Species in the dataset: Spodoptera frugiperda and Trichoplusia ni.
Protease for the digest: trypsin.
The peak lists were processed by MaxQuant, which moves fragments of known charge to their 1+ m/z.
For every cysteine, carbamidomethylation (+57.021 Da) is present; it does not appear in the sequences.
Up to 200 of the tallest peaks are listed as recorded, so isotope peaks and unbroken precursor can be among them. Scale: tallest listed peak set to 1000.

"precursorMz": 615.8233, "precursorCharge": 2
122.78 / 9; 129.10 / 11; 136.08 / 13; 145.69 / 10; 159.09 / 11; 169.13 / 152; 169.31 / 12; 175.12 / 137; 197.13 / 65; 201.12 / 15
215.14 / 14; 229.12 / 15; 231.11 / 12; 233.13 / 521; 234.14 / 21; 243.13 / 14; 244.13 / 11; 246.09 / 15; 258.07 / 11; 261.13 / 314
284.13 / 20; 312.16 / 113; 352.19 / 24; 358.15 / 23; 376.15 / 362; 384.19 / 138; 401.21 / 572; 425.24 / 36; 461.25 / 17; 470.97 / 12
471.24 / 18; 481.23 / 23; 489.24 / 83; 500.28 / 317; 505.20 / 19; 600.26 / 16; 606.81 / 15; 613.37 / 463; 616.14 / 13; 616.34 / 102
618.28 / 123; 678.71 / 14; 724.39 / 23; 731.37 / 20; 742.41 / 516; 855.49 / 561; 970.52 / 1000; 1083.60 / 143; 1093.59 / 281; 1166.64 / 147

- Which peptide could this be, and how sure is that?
  1. M[+15.9949]LDLEIVPER	99%

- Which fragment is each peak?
  175.12 = y1, 197.13 = b2-CH4SO, 201.12 = int(LD-CO), 229.12 = int(LD), 233.13 = a2, 234.14 = a2 13C, 243.13 = int(LE), 261.13 = b2, 312.16 = b3-CH4SO, 376.15 = b3, 384.19 = y3-NH3, 401.21 = y3, 425.24 = b4-CH4SO, 471.24 = int(LDLE), 489.24 = b4, 500.28 = y4, 606.81 = p-H2O++, 613.37 = y5, 618.28 = b5, 731.37 = b6, 742.41 = y6, 855.49 = y7, 970.52 = y8, 1083.60 = y9